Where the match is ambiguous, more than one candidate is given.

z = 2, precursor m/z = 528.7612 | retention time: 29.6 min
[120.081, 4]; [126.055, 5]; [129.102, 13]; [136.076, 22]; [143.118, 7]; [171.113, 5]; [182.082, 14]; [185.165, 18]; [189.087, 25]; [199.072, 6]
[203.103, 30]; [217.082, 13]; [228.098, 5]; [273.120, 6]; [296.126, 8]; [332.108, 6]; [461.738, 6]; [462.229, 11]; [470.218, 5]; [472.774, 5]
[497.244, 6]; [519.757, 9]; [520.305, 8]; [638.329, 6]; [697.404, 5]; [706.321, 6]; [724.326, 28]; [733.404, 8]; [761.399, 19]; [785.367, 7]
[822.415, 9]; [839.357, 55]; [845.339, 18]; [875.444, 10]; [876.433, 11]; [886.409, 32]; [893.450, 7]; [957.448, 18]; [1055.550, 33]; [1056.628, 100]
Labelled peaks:
136.076: immonium Y
143.118: a_2
171.113: b_2
182.082: y_1
296.126: y_2
470.218: y_8-H2O++
519.757: parent-H2O++
638.329: y_5
697.404: b_7-CH4SO
733.404: a_7
761.399: b_7
785.367: y_6
822.415: y_7-CH4SO
875.444: b_8
886.409: y_7
893.450: y_8-CH4SO
957.448: y_8
Sequences that fit:
#1 VATM(ox)RSVNY (0.99)
Chemical formula: C44H73N13O15S | Calculated mass: 1055.5070 Da | Precursor error: +0.8 ppm | Intensity explained: 31% | Observed mass: 1055.508 Da | Order taken from the database: R5-V7

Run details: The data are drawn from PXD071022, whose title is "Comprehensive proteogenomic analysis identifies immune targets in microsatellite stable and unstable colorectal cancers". Sample from Homo sapiens. Sample details: material: primary tumor tissue (colon); clinical group: colorectal signet ring cell carcinoma; extract: HLA class I peptides (W6/32 immunoprecipitation). The peptides went into the measurement without being digested by a protease. The spectra were recorded on Orbitrap Ascend.